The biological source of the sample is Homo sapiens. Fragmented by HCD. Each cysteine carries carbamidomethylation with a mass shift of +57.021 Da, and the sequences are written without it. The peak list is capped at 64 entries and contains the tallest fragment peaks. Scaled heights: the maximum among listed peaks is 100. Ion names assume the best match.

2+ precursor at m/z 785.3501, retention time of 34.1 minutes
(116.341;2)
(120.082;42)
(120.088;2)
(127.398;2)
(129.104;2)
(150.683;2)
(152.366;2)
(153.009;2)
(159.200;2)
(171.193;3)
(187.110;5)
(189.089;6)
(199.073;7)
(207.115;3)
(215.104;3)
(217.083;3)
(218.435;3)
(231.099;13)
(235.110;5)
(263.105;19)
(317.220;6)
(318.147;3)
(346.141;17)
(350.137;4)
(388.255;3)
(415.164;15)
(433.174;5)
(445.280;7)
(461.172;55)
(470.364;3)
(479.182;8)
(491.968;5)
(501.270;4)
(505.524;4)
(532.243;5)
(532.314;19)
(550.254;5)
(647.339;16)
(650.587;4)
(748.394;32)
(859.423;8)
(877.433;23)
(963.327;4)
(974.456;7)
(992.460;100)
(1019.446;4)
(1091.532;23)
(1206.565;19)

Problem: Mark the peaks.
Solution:
m/z 317.220: y3 +GLK
m/z 388.255: y4 +A
m/z 445.280: y5 +G
m/z 532.314: y6 +S
m/z 647.339: y7 +D
m/z 748.394: y8 +T
m/z 877.433: y9 +E
m/z 992.460: y10 +D
m/z 1091.532: y11 +V
m/z 1206.565: y12 +D
m/z 217.083: b2 +ES
m/z 479.182: b4 +FD
m/z 129.104: y1-H2O
m/z 859.423: y9-H2O
m/z 974.456: y10-H2O
m/z 199.073: b2-H2O
m/z 346.141: b3-H2O
m/z 461.172: b4-H2O
m/z 189.089: a2
m/z 187.110: DV-CO internal
m/z 207.115: SF-CO internal
m/z 215.104: DV internal
m/z 231.099: ET internal
m/z 235.110: SF internal
m/z 263.105: FD internal
m/z 350.137: SFD internal
m/z 120.082: Imm-F

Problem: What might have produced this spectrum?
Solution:
#1 ESFDVDETDSGAGLK (confidence 90%)

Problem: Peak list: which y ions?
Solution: y3, y4, y5, y6, y7, y8, y9, y10, y11 and y12.

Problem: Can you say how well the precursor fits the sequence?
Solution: m/z (calc) = 785.3494; error = +0.9 ppm.